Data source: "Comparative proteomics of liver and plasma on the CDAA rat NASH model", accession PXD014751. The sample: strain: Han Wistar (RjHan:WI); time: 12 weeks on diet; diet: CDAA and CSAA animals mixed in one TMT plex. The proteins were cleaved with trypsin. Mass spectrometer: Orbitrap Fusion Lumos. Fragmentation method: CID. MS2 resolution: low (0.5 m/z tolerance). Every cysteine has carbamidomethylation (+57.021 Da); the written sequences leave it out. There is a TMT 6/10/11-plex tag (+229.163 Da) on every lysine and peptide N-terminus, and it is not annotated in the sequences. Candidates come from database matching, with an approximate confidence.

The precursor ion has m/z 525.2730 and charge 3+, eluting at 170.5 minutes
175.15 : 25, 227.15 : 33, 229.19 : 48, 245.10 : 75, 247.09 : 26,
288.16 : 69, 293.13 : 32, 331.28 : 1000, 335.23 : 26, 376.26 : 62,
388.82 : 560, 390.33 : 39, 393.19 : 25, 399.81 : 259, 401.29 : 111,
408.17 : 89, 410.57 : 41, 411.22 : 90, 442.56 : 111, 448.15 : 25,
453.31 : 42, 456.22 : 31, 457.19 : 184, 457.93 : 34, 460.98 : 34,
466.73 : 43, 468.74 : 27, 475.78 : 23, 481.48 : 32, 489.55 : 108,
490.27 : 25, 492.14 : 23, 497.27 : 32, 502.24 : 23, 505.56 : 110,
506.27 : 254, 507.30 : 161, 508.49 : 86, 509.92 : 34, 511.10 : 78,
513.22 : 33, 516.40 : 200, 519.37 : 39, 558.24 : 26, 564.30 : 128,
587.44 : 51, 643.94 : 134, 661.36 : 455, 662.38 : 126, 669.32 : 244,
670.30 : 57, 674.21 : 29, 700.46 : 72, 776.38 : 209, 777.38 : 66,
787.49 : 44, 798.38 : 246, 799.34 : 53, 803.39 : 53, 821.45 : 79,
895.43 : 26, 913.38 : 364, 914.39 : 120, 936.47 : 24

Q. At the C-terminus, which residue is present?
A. Arginine (R)

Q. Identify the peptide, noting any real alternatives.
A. FEYEDPYLIR
Confidence in the match: firm

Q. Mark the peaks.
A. {"y1": 175.15, "y2": 288.16, "y3": 401.29, "y4": 564.30, "y5": 661.36, "y5²⁺": 331.28, "y6": 776.38, "y6²⁺": 388.82, "y7²⁺": 453.31, "b2": 506.27, "b3": 669.32, "b4": 798.38, "b4²⁺": 399.81, "b5": 913.38, "b5²⁺": 457.19, "b6²⁺": 505.56, "b8²⁺": 643.94, "b9²⁺": 700.46, "y5 13C": 662.38, "b3 13C": 670.30, "y6 13C": 777.38, "b4 13C": 799.34, "b5 13C": 914.39}

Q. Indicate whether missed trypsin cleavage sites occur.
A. It has none.